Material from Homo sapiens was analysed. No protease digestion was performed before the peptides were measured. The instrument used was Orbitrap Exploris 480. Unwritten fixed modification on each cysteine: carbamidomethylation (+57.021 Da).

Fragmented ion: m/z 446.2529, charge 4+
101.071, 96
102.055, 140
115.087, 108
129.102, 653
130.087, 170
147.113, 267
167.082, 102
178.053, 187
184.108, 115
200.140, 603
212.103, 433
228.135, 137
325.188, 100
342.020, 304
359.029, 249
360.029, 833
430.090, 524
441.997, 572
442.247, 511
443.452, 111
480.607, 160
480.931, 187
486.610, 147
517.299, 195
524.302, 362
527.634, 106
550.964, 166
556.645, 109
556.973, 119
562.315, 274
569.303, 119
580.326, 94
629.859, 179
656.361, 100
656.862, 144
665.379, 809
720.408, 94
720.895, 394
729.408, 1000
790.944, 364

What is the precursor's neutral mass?
The m/z less the proton mass (1.00728), all multiplied by 4, is 1780.982 Da.

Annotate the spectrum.
729.408 y12^2 | 665.379 y11^2 | 129.102 y1-H2O | 200.140 int NI-CO | 441.997 prec-NH3^4 | 442.247 prec-NH3^4 13C | 212.103 b2 | 720.895 y12-NH3^2 | 524.302 y13^3 | 562.315 y14^3 | 147.113 y1 | 517.299 y4 | 629.859 y10^2 | 130.087 y1-NH3 | 486.610 y12^3 | 656.862 y11-NH3^2 | 102.055 E immonium | 228.135 int NI | 569.303 b10^2 | 184.108 a2 | 325.188 b3 | 101.071 Q immonium | 720.408 y12-H2O^2 | 580.326 y9^2

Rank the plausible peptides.
PNIQAVRTQEKEQIK (0.99)

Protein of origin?
Keratin, type II cytoskeletal 8 (KRT8, P05787), residues 82 to 96.

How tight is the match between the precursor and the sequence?
Error in ppm: +1.7 (calculated m/z 446.2522).

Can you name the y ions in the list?
y1, y4, y9, y10, y11, y12, y13 and y14.

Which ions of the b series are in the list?
b2, b3 and b10.